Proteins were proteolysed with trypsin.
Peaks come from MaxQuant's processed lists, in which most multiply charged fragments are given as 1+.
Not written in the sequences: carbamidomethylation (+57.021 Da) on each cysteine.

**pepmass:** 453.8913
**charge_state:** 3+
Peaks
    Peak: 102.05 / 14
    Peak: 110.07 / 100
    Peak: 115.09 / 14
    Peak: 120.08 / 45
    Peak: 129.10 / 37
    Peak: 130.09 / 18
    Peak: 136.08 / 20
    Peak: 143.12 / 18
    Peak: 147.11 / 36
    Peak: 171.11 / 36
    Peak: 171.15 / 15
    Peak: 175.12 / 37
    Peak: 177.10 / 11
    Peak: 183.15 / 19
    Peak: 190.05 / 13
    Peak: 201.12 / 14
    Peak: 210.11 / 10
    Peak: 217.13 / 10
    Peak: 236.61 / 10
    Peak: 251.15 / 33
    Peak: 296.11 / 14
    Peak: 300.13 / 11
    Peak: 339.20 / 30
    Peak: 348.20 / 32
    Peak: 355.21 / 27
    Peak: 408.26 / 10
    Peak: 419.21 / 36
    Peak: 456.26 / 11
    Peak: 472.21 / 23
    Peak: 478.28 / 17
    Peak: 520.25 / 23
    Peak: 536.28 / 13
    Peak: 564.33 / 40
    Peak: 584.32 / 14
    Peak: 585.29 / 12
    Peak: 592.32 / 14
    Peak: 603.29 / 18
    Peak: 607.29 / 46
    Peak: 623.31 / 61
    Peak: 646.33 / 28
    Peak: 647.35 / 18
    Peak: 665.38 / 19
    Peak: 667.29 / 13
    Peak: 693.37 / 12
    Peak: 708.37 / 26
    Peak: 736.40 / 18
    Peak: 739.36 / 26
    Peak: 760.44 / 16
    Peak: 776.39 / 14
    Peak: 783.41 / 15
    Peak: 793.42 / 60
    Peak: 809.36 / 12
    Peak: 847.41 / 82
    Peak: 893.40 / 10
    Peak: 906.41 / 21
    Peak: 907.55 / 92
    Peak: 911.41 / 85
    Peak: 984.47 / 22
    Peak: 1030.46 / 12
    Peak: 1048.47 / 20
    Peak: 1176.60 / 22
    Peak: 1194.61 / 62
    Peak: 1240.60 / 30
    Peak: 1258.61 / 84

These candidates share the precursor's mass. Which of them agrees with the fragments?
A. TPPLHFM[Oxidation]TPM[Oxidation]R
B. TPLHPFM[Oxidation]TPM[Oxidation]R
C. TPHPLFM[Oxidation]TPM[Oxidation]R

TPLHPFM[Oxidation]TPM[Oxidation]R, labeled B.

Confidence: almost certain
Fragment annotation: 110.07 imm H; 911.41 y7; 1258.61 y10; 847.41 y7-CH4SO; 1194.61 y10-CH4SO; 120.08 imm F; 175.12 y1; 171.11 a2; 419.21 y3; 348.20 PLH internal; 1240.60 y10-H2O; 355.21 y3-CH4SO; 739.36 PLHPFM[Oxidation] internal; 520.25 y4; 984.47 y8-CH4SO; 1048.47 y8; 665.38 a6; 603.29 y5-CH4SO; 592.32 PLHPF internal; 667.29 y5; 1030.46 y8-H2O; 693.37 b6; 456.26 y4-CH4SO; 893.40 y7-H2O; 210.11 y3++